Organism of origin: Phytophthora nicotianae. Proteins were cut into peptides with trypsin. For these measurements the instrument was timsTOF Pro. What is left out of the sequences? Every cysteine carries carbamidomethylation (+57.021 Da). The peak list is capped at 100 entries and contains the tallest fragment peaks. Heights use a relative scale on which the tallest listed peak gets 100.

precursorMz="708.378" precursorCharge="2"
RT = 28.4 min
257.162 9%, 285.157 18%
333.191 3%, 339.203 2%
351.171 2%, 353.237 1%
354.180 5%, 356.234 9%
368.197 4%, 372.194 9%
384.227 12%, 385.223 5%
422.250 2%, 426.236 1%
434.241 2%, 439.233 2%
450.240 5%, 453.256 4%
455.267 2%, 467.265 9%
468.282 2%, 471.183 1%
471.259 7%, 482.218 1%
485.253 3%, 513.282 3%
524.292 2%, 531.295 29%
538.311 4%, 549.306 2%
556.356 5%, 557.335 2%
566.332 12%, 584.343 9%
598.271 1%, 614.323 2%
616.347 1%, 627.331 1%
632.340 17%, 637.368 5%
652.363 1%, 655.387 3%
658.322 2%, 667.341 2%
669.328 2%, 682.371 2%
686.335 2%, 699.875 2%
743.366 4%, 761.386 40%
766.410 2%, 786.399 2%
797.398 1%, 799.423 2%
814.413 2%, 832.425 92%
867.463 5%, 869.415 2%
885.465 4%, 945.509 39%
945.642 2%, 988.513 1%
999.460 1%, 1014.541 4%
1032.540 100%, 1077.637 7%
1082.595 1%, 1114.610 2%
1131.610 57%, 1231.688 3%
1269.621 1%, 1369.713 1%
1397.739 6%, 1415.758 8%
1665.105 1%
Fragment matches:
333.191  y2
434.241  y3
531.295  y4
632.340  y5
761.386  y6
832.425  y7
945.509  y8
1032.540  y9
1131.610  y10
285.157  b4
384.227  b5
471.259  b6
584.343  b7
655.387  b8
885.465  b10
513.282  y4-H2O
814.413  y7-H2O
566.332  b7-H2O
637.368  b8-H2O
766.410  b9-H2O
867.463  b10-H2O
257.162  a4
699.875  precursor-NH3²⁺
1415.758  precursor
Rank 1: GGAVVSIAETPTWK (99%)
Formula: C64H102N16O20 | Calculated monoisotopic mass: 1414.7456 Da | Cleavages seen: 9 of 13 | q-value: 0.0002 | Measured neutral mass: 1414.741 Da | Order not fixed by the main ion series: G1-V4, W13-K14